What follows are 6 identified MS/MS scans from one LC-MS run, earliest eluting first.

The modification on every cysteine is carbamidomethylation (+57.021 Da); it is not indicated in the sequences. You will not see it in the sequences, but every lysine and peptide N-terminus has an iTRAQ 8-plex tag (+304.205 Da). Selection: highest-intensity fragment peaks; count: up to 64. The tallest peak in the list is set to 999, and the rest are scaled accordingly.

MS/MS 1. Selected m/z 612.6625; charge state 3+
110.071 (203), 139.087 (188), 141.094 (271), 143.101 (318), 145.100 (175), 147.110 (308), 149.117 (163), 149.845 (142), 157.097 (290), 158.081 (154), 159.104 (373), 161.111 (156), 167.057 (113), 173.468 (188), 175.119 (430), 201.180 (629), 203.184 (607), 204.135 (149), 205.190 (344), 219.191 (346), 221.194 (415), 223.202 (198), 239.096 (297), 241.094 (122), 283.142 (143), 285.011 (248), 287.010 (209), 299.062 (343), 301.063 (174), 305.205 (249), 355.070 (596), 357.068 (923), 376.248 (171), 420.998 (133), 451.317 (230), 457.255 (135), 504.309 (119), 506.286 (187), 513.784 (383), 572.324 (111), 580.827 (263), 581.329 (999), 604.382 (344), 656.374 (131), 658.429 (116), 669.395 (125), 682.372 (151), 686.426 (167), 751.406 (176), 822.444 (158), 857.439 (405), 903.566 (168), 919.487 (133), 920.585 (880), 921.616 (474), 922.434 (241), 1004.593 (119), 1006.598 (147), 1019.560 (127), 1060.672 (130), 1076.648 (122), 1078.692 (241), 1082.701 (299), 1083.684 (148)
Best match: RGPAPQDQAGPGGAPR (confidence 90%)
Bonds covered: 5 of 15
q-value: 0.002
Order not shown by the fragments: R1-A4, P5-D7, A9-P11, G12-P15
Peak annotations:
110.071 203 ?
139.087 188 ?
141.094 271 ?
143.101 318 ?
145.100 175 ?
147.110 308 ?
149.117 163 ?
149.845 142 ?
157.097 290 ?
158.081 154 ?
159.104 373 ?
161.111 156 ?
167.057 113 ?
173.468 188 ?
175.119 430 y1
201.180 629 ?
203.184 607 ?
204.135 149 ?
205.190 344 ?
219.191 346 ?
221.194 415 ?
223.202 198 ?
239.096 297 ?
241.094 122 ?
283.142 143 ?
285.011 248 ?
287.010 209 ?
299.062 343 ?
301.063 174 ?
305.205 249 ?
355.070 596 ?
357.068 923 ?
376.248 171 ?
420.998 133 ?
451.317 230 ?
457.255 135 y5
504.309 119 ?
506.286 187 ?
513.784 383 b7(2+)
572.324 111 ?
580.827 263 ?
581.329 999 ?
604.382 344 ?
656.374 131 ?
658.429 116 a4
669.395 125 b4-NH3
682.372 151 y8
686.426 167 b4
751.406 176 ?
822.444 158 b15-H2O(2+)
857.439 405 ?
903.566 168 ?
919.487 133 ?
920.585 880 ?
921.616 474 ?
922.434 241 ?
1004.593 119 ?
1006.598 147 ?
1019.560 127 ?
1060.672 130 ?
1076.648 122 ?
1078.692 241 ?
1082.701 299 ?
1083.684 148 ?

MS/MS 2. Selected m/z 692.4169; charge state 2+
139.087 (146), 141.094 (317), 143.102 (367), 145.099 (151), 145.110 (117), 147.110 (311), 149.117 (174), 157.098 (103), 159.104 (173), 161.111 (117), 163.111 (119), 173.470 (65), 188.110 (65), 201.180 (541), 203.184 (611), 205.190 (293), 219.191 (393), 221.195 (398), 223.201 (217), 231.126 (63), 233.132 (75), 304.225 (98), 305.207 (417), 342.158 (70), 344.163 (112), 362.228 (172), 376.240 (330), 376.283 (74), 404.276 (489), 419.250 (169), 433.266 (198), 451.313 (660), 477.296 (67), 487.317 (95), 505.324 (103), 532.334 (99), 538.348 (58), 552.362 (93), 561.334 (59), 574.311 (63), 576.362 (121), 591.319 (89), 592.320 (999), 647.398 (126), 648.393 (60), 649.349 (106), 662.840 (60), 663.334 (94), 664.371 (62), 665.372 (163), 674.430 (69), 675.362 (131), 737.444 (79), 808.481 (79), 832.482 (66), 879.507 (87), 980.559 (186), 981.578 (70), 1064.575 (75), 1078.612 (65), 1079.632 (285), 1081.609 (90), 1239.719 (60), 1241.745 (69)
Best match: VTAAGQTK (confidence 99%)
Bonds covered: 6 of 7
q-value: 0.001
Order not shown by the fragments: G5-Q6
Peak annotations:
139.087 146 ?
141.094 317 ?
143.102 367 ?
145.099 151 ?
145.110 117 ?
147.110 311 ?
149.117 174 ?
157.098 103 ?
159.104 173 ?
161.111 117 ?
163.111 119 ?
173.470 65 ?
188.110 65 ?
201.180 541 ?
203.184 611 ?
205.190 293 ?
219.191 393 ?
221.195 398 ?
223.201 217 ?
231.126 63 ?
233.132 75 ?
304.225 98 ?
305.207 417 ?
342.158 70 ?
344.163 112 ?
362.228 172 ?
376.240 330 ?
376.283 74 a1
404.276 489 b1
419.250 169 ?
433.266 198 ?
451.313 660 y1
477.296 67 ?
487.317 95 b2-H2O
505.324 103 b2
532.334 99 ?
538.348 58 ?
552.362 93 y2
561.334 59 ?
574.311 63 ?
576.362 121 b3
591.319 89 ?
592.320 999 ?
647.398 126 b4
648.393 60 ?
649.349 106 ?
662.840 60 ?
663.334 94 ?
664.371 62 ?
665.372 163 ?
674.430 69 ?
675.362 131 ?
737.444 79 y4
808.481 79 y5
832.482 66 b6
879.507 87 y6
980.559 186 y7
981.578 70 ?
1064.575 75 ?
1078.612 65 ?
1079.632 285 ?
1081.609 90 ?
1239.719 60 ?
1241.745 69 ?

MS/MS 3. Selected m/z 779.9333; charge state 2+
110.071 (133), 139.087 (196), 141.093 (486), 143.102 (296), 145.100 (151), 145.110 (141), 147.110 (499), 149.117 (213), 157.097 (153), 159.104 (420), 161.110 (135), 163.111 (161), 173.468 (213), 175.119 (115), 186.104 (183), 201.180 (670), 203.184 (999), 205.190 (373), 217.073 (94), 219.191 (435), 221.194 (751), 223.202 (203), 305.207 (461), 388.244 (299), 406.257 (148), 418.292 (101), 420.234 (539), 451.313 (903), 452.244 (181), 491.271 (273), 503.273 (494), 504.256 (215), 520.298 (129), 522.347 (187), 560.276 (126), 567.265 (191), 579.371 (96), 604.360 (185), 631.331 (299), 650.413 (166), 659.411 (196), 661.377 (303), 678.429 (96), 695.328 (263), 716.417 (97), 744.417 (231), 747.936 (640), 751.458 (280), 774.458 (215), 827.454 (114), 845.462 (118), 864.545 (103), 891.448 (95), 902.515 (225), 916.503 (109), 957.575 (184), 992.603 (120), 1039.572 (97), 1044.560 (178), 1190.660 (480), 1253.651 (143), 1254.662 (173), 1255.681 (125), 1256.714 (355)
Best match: M(ox)DQITAQK (confidence 90%)
Bonds covered: 7 of 7
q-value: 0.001
Order not shown by the fragments: none
Peak annotations:
110.071 133 ?
139.087 196 ?
141.093 486 ?
143.102 296 ?
145.100 151 ?
145.110 141 ?
147.110 499 ?
149.117 213 ?
157.097 153 ?
159.104 420 ?
161.110 135 ?
163.111 161 ?
173.468 213 ?
175.119 115 ?
186.104 183 ?
201.180 670 ?
203.184 999 ?
205.190 373 ?
217.073 94 ?
219.191 435 ?
221.194 751 ?
223.202 203 ?
305.207 461 ?
388.244 299 ?
406.257 148 ?
418.292 101 ?
420.234 539 ?
451.313 903 y1
452.244 181 b1
491.271 273 ?
503.273 494 b2-CH4SO
504.256 215 ?
520.298 129 ?
522.347 187 ?
560.276 126 ?
567.265 191 b2
579.371 96 y2
604.360 185 ?
631.331 299 b3-CH4SO
650.413 166 y3
659.411 196 ?
661.377 303 ?
678.429 96 ?
695.328 263 b3
716.417 97 ?
744.417 231 b4-CH4SO
747.936 640 prec-CH4SO(2+)
751.458 280 y4
774.458 215 ?
827.454 114 ?
845.462 118 b5-CH4SO
864.545 103 y5
891.448 95 b5-H2O
902.515 225 ?
916.503 109 b6-CH4SO
957.575 184 ?
992.603 120 y6
1039.572 97 ?
1044.560 178 b7-CH4SO
1190.660 480 ?
1253.651 143 ?
1254.662 173 ?
1255.681 125 ?
1256.714 355 ?

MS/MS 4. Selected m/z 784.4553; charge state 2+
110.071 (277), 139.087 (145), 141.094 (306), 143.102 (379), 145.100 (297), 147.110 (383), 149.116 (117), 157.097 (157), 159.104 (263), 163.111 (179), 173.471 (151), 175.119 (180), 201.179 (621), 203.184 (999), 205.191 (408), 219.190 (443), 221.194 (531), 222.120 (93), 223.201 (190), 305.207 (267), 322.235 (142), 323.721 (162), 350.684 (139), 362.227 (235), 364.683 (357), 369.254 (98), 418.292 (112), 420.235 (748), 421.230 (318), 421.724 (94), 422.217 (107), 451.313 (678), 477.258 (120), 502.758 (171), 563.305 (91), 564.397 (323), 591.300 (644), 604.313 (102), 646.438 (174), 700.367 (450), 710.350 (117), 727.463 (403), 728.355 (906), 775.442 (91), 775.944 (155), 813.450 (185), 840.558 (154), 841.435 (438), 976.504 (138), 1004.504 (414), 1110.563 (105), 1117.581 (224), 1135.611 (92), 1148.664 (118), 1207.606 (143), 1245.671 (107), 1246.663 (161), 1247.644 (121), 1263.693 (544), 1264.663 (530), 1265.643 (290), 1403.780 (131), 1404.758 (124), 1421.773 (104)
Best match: DGNHLYLK (confidence 99%)
Bonds covered: 7 of 7
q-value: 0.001
Order not shown by the fragments: none
Peak annotations:
110.071 277 Imm-H
139.087 145 ?
141.094 306 ?
143.102 379 ?
145.100 297 ?
147.110 383 ?
149.116 117 ?
157.097 157 ?
159.104 263 ?
163.111 179 ?
173.471 151 ?
175.119 180 ?
201.179 621 ?
203.184 999 ?
205.191 408 ?
219.190 443 ?
221.194 531 ?
222.120 93 ?
223.201 190 ?
305.207 267 ?
322.235 142 ?
323.721 162 ?
350.684 139 ?
362.227 235 ?
364.683 357 b4(2+)
369.254 98 ?
418.292 112 ?
420.235 748 b1
421.230 318 b5(2+)
421.724 94 ?
422.217 107 ?
451.313 678 y1
477.258 120 b2
502.758 171 b6(2+)
563.305 91 a3
564.397 323 y2
591.300 644 b3
604.313 102 ?
646.438 174 ?
700.367 450 a4
710.350 117 b4-H2O
727.463 403 y3
728.355 906 b4
775.442 91 prec-H2O(2+)
775.944 155 prec-NH3(2+)
813.450 185 a5
840.558 154 y4
841.435 438 b5
976.504 138 a6
1004.504 414 b6
1110.563 105 ?
1117.581 224 b7
1135.611 92 ?
1148.664 118 y7
1207.606 143 ?
1245.671 107 ?
1246.663 161 ?
1247.644 121 ?
1263.693 544 ?
1264.663 530 ?
1265.643 290 ?
1403.780 131 ?
1404.758 124 ?
1421.773 104 ?

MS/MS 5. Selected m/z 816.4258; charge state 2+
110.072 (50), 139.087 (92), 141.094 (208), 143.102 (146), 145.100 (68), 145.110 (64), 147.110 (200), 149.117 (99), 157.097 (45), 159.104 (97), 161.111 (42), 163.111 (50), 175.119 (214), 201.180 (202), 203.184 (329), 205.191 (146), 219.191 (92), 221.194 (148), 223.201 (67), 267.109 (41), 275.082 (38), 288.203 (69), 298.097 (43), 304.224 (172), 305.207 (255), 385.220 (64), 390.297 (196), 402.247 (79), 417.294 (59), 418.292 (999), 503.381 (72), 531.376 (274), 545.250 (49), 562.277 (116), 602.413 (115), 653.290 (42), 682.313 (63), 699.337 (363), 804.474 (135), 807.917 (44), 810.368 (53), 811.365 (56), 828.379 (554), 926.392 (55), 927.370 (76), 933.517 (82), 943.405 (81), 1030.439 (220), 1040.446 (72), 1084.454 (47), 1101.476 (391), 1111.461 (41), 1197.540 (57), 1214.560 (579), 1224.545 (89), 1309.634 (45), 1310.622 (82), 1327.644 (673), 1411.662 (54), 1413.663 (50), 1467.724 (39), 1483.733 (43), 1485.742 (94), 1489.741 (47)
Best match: LLASDEHCNLR (confidence 99%)
Bonds covered: 10 of 10
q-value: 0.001
Order not shown by the fragments: none
Peak annotations:
110.072 50 Imm-H
139.087 92 ?
141.094 208 ?
143.102 146 ?
145.100 68 ?
145.110 64 ?
147.110 200 ?
149.117 99 ?
157.097 45 ?
159.104 97 ?
161.111 42 ?
163.111 50 ?
175.119 214 y1
201.180 202 ?
203.184 329 ?
205.191 146 ?
219.191 92 ?
221.194 148 ?
223.201 67 ?
267.109 41 EH internal
275.082 38 CN internal
288.203 69 y2
298.097 43 HC internal
304.224 172 ?
305.207 255 ?
385.220 64 y3-NH3
390.297 196 ?
402.247 79 y3
417.294 59 ?
418.292 999 ?
503.381 72 a2
531.376 274 b2
545.250 49 y4-NH3
562.277 116 y4
602.413 115 b3
653.290 42 ?
682.313 63 y5-NH3
699.337 363 y5
804.474 135 b5
807.917 44 prec-NH3(2+)
810.368 53 y6-H2O
811.365 56 ?
828.379 554 y6
926.392 55 ?
927.370 76 ?
933.517 82 b6
943.405 81 y7
1030.439 220 y8
1040.446 72 ?
1084.454 47 y9-NH3
1101.476 391 y9
1111.461 41 ?
1197.540 57 y10-NH3
1214.560 579 y10
1224.545 89 ?
1309.634 45 ?
1310.622 82 ?
1327.644 673 ?
1411.662 54 ?
1413.663 50 ?
1467.724 39 ?
1483.733 43 ?
1485.742 94 ?
1489.741 47 ?

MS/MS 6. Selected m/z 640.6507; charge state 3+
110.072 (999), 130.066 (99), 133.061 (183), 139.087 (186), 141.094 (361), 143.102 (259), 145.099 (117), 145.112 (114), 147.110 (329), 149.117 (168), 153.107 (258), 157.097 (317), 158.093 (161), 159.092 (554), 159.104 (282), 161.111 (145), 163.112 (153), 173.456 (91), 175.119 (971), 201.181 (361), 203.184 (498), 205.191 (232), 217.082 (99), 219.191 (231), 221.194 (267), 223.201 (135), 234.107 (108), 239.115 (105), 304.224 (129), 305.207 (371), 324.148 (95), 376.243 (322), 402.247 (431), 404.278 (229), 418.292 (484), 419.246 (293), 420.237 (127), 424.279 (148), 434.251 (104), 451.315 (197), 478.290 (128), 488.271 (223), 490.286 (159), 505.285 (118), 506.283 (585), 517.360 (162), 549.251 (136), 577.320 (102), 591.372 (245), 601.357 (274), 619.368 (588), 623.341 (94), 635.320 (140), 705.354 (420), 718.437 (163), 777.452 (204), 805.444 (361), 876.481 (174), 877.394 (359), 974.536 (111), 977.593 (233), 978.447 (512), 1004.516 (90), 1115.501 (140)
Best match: NSLWHTGDTSDQVR (confidence 99%)
Bonds covered: 9 of 13
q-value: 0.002
Order not shown by the fragments: G7-D8, T9-D11, Q12-V13
Peak annotations:
110.072 999 Imm-H
130.066 99 ?
133.061 183 ?
139.087 186 ?
141.094 361 ?
143.102 259 ?
145.099 117 ?
145.112 114 ?
147.110 329 ?
149.117 168 ?
153.107 258 ?
157.097 317 ?
158.093 161 y1-NH3
159.092 554 Imm-W
159.104 282 ?
161.111 145 ?
163.112 153 ?
173.456 91 ?
175.119 971 y1
201.181 361 ?
203.184 498 ?
205.191 232 ?
217.082 99 DT internal
219.191 231 ?
221.194 267 ?
223.201 135 ?
234.107 108 ?
239.115 105 HT internal
304.224 129 ?
305.207 371 ?
324.148 95 ?
376.243 322 ?
402.247 431 y3
404.278 229 ?
418.292 484 ?
419.246 293 b1
420.237 127 ?
424.279 148 ?
434.251 104 ?
451.315 197 ?
478.290 128 a2
488.271 223 b2-H2O
490.286 159 ?
505.285 118 ?
506.283 585 b2
517.360 162 ?
549.251 136 y10-H2O(2+)
577.320 102 ?
591.372 245 a3
601.357 274 b3-H2O
619.368 588 b3
623.341 94 ?
635.320 140 ?
705.354 420 y6
718.437 163 ?
777.452 204 a4
805.444 361 b4
876.481 174 ?
877.394 359 y8
974.536 111 ?
977.593 233 ?
978.447 512 y9
1004.516 90 ?
1115.501 140 y10

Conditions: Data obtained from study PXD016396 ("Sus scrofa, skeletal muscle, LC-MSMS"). Sample: Sus scrofa domesticus. Muscle lysed in SDS/urea buffer with PMSF, reduced with TCEP, alkylated with iodoacetamide, trypsin digested, iTRAQ 8-plex labelled, pooled and fractionated; nano-LC-MS/MS on an Orbitrap instrument. Recorded for this sample: run type: fraction series; strain: Duroc x Landrace x Large White crossbred; material: longissimus dorsi skeletal muscle; multiplexed diets: control (1.31% lysine), lysine deficiency (0.83% lysine), lysine rescue, pooled reference; fraction: 12. The proteins were cleaved with trypsin. MS instrument: Orbitrap Fusion | fragmentation: HCD.